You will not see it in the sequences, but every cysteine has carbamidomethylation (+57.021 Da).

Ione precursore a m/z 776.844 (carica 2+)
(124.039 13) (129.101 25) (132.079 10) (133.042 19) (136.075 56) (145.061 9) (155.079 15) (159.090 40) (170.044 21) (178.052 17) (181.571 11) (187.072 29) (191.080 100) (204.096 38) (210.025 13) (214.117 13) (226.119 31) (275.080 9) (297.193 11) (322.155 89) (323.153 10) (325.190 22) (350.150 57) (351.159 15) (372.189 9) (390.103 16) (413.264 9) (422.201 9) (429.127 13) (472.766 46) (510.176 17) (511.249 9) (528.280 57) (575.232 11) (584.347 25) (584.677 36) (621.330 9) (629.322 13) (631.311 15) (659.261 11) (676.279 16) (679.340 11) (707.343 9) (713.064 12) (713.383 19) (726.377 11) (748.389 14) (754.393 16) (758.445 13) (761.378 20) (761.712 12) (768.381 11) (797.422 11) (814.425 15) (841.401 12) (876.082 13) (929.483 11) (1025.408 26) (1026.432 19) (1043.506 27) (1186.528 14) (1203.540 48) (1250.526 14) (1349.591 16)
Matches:
* YWCNDGKTPGAVNA: 99%
Elemental formula: C67H97N19O22S | Calculated monoisotopic mass: 1551.6776 Da | Explained intensity: 46% | Bond coverage: 6 of 13 | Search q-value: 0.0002 | Protein's organism: Homo sapiens | Order not shown by the fragments: Y1-W2, N4-K7, P9-A11, N13-A14
Peak annotations:
(124.039 13)[?] (129.101 25)[?] (132.079 10)[?] (133.042 19)[C(cam) immonium] (136.075 56)[Y immonium] (145.061 9)[?] (155.079 15)[?] (159.090 40)[W immonium] (170.044 21)[?] (178.052 17)[?] (181.571 11)[?] (187.072 29)[y2-NH3] (191.080 100)[?] (204.096 38)[y2] (210.025 13)[?] (214.117 13)[internal-VN] (226.119 31)[internal-PGA] (275.080 9)[internal-CN] (297.193 11)[?] (322.155 89)[a2] (323.153 10)[?] (325.190 22)[?] (350.150 57)[b2] (351.159 15)[?] (372.189 9)[?] (390.103 16)[?] (413.264 9)[?] (422.201 9)[?] (429.127 13)[?] (472.766 46)[?] (510.176 17)[b3] (511.249 9)[y6-NH3] (528.280 57)[y6] (575.232 11)[?] (584.347 25)[?] (584.677 36)[?] (621.330 9)[?] (629.322 13)[y7] (631.311 15)[?] (659.261 11)[?] (676.279 16)[?] (679.340 11)[?] (707.343 9)[?] (713.064 12)[?] (713.383 19)[?] (726.377 11)[?] (748.389 14)[?] (754.393 16)[?] (758.445 13)[?] (761.378 20)[?] (761.712 12)[?] (768.381 11)[?] (797.422 11)[y9-NH3] (814.425 15)[?] (841.401 12)[?] (876.082 13)[?] (929.483 11)[?] (1025.408 26)[b8] (1026.432 19)[?] (1043.506 27)[y11] (1186.528 14)[y12-NH3] (1203.540 48)[y12] (1250.526 14)[b11] (1349.591 16)[b12]

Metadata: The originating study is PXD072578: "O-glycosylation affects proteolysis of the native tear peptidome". Biological source: Homo sapiens. Proteolytic digestion was not part of the sample preparation. Instrument: Orbitrap Eclipse; fragmentation: HCD.